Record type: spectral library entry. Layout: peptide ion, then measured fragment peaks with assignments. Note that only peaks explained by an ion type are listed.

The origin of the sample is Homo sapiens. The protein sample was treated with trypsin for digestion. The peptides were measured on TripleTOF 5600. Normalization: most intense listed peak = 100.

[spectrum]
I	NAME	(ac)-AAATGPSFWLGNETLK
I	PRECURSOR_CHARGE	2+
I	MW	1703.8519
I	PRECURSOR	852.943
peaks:
185.089; 100 (b2)
228.137; 23 (a3)
256.126; 48 (b3)
260.199; 18 (y2)
339.166; 20 (b4-H2O)
343.161; 28 (internal TGPS)
357.170; 20 (b4)
396.181; 48 (b5-H2O)
580.282; 25 (b7-H2O)
604.339; 18 (y5)
661.357; 56 (y6)
774.448; 47 (y7)
913.424; 18 (b9-H2O)
960.515; 47 (y8)
1194.624; 25 (y10)
1291.650; 20 (y11)
1348.686; 18 (y12)
P(correct): 99%

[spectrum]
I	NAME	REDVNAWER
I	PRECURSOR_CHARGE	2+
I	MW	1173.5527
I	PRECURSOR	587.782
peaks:
175.117; 73 (y1)
401.171; 63 (b3)
490.241; 19 (y3)
501.210; 28 (y8-NH3++)
579.268; 69 (parent-NH3++)
597.257; 32 (b5-NH3)
614.301; 37 (b5)
668.291; 28 (b6-NH3)
675.318; 24 (y5)
685.317; 100 (b6)
774.391; 83 (y6)
843.415; 43 (a7)
854.381; 37 (b7-NH3)
871.408; 96 (b7)
889.423; 54 (y7)
983.431; 22 (b8-NH3)
1000.454; 66 (b8)
1018.479; 54 (y8)
P(correct): 99%